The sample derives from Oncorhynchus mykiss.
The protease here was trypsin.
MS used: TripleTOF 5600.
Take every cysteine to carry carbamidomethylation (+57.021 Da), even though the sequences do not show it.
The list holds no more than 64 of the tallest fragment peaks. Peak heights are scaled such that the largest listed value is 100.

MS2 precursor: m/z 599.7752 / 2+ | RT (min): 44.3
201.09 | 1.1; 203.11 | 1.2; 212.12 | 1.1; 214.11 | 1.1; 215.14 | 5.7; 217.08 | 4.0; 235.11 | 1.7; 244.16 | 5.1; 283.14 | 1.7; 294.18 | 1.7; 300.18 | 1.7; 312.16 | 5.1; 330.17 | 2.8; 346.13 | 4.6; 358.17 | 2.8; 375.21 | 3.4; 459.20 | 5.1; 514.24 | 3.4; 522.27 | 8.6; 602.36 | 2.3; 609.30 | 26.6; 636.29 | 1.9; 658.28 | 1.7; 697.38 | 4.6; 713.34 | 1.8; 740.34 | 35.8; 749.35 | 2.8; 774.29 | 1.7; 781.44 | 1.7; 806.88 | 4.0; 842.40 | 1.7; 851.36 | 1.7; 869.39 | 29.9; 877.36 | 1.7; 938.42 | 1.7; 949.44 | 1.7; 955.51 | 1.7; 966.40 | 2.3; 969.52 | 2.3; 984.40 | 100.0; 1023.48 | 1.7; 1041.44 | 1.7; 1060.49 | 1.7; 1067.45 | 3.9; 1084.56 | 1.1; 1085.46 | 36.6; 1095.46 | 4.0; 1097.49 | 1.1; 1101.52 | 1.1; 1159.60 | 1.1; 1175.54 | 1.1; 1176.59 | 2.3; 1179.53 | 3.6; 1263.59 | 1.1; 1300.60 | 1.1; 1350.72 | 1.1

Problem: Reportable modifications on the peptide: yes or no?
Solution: No reportable modification.

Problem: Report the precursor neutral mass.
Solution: 1197.536 Da, obtained as 2 × (m/z − 1.00728).

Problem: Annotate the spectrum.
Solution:
* 522.27 = y4+
* 609.30 = y5+ +S
* 740.34 = y6+ +M
* 869.39 = y7+ +E
* 984.40 = y8+ +D
* 1085.46 = y9+ +T
* 215.14 = b2+ +LT
* 330.17 = b3+ +D
* 459.20 = b4+ +E
* 358.17 = y3-NH3+
* 851.36 = y7-H2O+
* 966.40 = y8-H2O+
* 1067.45 = y9-H2O+
* 312.16 = b3-H2O+
* 877.36 = b8-H2O+
* 346.13 = internal TDE

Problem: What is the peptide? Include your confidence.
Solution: LTDEMSFAER
P(correct): 99%